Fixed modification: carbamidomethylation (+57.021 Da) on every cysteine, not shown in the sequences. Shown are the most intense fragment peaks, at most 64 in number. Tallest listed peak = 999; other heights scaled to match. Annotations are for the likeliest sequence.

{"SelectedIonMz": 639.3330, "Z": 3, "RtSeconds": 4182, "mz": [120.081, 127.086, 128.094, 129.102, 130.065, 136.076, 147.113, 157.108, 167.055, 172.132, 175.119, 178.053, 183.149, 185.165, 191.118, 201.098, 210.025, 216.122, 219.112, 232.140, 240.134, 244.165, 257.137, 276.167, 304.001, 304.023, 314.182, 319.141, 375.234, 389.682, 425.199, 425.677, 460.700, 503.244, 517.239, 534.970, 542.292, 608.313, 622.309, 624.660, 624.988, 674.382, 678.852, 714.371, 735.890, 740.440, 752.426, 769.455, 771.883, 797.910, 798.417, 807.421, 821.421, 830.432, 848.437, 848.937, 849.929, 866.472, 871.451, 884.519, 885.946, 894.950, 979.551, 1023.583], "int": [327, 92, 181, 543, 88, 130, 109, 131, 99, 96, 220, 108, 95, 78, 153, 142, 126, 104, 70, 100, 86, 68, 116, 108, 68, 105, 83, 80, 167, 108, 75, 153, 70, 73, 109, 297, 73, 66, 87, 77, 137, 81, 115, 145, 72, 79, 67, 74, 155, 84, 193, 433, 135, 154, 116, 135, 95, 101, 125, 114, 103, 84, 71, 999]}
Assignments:
* 175.119 = y1
* 375.234 = y3
* 821.421 = y16-NH3^2
* 157.108 = y1-H2O
* 678.852 = y12-H2O^2
* 276.167 = y2
* 866.472 = b9
* 240.134 = b2-H2O
* 542.292 = b6
* 979.551 = b10
* 460.700 = y8-NH3^2
* 752.426 = b8
Suggested sequence: KEGGLGPLNIPLLADVTR, carrying an iron(III) ion in place of three protons (+52.911 Da) at an undetermined site
Reliability: 0.40
Next best: another sequence or form - 0.60
Neutral mass: 1914.977 Da

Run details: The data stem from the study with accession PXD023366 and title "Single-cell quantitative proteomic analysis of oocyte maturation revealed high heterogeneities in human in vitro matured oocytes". Sample organism: Homo sapiens. Sample details: material: oocyte (single cell); time: metaphase II; treatment: in vitro maturation. The proteins had been digested by trypsin. Note that the data were acquired on Q Exactive HF with HCD fragmentation.